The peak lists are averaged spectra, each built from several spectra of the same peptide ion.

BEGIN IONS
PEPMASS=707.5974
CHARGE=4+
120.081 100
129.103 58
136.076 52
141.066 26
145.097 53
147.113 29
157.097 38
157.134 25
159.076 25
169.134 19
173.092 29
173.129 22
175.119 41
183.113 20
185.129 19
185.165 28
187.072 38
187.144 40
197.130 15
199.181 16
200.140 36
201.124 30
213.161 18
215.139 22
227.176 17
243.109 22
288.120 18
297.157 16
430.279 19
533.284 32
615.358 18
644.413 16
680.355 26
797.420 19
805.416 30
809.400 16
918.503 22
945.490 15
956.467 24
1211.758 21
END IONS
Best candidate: TADGVNILSNELAHTYLNMLTHEDR
Estimated probability: 60%
Other contenders: something unlisted (confidence 40%)
Ions assigned:
imm(Y): 136.076
a2: 145.097
b2: 173.092
y1: 175.119
b3: 288.120

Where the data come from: Sample origin: Escherichia coli. Fragmentation = HCD.